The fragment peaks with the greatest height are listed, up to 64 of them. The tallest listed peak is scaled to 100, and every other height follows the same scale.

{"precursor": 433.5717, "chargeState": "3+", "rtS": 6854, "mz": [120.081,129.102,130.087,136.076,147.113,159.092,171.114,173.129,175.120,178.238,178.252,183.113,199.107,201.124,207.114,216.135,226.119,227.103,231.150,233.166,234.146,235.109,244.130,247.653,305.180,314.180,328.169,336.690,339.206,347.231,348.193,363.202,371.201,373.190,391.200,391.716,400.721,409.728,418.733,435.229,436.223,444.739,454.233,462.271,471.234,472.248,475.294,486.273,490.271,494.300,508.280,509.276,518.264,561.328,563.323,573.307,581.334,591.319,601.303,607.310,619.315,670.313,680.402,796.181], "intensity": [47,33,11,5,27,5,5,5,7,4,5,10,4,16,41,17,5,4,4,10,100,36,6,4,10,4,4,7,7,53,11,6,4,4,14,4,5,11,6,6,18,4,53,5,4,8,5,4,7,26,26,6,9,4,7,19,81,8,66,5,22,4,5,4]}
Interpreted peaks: 147.113 y1, 234.146 y2, 347.231 y3, 494.300 y4, 247.653 y4^2, 581.334 y5, 680.402 y6, 472.248 b4, 619.315 b5, 129.102 y1-H2O, 130.087 y1-NH3, 216.135 y2-H2O, 563.323 y5-H2O, 339.206 b3-H2O, 454.233 b4-H2O, 601.303 b5-H2O, 201.124 a2, 591.319 a5, 207.114 internal SF-CO, 235.109 internal SF, 244.130 internal KD, 348.193 internal SFI, 391.200 internal KDF, 435.229 internal SFIS, 490.271 internal VKDF, 120.081 immonium F
Possible identities:
* EVKDFVSFISK, probability 99%
Mods: none; Monoisotopic mass: 1297.6918 Da; Precursor mass error: +1.1 ppm; Explained intensity: 74%; Cleavages seen: 7 of 10; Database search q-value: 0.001; Residues the ladder does not order: E1-D4

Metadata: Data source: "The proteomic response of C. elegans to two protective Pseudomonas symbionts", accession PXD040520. The material is from Caenorhabditis elegans. Experimental condition: material: whole body; genotype: wild type; treatment: Pseudomonas lurida MYb11; time: 12 h post L4 (young adult); medium: peptone-free medium plates. The digesting enzyme was trypsin. Fragmentation was carried out by HCD, with Orbitrap Fusion Lumos as the instrument.